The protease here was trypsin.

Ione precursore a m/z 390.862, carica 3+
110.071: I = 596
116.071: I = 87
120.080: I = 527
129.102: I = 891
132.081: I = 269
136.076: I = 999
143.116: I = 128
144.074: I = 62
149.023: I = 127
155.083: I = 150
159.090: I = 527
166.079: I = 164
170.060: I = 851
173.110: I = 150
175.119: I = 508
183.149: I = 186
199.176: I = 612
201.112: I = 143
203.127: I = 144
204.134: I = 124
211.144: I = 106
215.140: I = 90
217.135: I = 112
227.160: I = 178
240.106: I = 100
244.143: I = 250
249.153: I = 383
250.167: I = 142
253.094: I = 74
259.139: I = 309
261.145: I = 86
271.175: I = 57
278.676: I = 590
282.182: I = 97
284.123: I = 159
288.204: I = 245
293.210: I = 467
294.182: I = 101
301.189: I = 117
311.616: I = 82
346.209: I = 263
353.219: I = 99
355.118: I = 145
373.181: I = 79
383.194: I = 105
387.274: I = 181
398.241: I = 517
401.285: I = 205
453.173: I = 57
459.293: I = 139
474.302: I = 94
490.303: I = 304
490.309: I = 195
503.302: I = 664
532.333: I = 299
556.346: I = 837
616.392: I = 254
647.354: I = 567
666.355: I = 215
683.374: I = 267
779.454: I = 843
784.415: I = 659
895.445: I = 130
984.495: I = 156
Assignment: WAEHDMIIR
Chance of being right: 0.80
Close rivals: WAEHDMILR (confidence 0.15)
Precursor neutral mass: 1169.564 Da
Peaks accounted for for the leading candidate:
| m/z | ion |
|---|---|
| 175.12 | y1 |
| 288.20 | y2 |
| 401.29 | y3 |
| 532.33 | y4 |
| 647.35 | y5 |
| 784.42 | y6 |
| 984.50 | y8 |
| 271.18 | y2-NH3 |
| 895.45 | y7-H2O |
| 453.17 | internal AEHD |
| 110.07 | imm. H |
| 159.09 | imm. W |